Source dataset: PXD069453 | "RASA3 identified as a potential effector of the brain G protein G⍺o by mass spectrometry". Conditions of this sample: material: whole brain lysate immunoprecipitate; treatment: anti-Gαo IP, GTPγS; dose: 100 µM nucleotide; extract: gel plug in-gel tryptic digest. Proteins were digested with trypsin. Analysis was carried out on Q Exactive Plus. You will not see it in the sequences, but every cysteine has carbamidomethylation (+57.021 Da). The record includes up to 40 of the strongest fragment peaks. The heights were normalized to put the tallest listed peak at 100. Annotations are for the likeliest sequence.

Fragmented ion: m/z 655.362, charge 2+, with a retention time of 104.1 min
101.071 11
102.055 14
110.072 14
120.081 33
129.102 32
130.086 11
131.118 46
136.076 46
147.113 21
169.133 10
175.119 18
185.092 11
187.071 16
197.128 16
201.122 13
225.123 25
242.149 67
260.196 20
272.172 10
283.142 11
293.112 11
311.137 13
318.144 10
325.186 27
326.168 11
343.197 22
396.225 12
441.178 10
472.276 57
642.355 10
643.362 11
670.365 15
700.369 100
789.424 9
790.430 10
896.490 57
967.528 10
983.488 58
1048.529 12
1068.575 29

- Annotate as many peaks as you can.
  101.071 Imm-Q | 129.102 y1-H2O | 130.086 y1-NH3 | 147.113 y1 | 169.133 int(PV-CO) | 197.128 int(PV) | 225.123 b2-NH3 | 242.149 b2 | 260.196 y2 | 325.186 b3-H2O | 326.168 b3-NH3 | 343.197 b3 | 396.225 b4-H2O | 441.178 int(PMPD) | 472.276 y4 | 700.369 y6 | 896.490 y8 | 967.528 y9 | 1068.575 y10

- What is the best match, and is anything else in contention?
  LQTAPVPMPDLK (99%)

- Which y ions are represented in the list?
  y1, y2, y4, y6, y8, y9 and y10.

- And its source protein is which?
  Microtubule-associated protein tau (Mapt, P10637), residues 535 to 546.

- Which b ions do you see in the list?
  b2 and b3.

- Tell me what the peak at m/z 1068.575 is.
  m/z: 1068.575 | Ion: y10 | Description: the last 10 residues (TAPVPMPDLK), charge 1+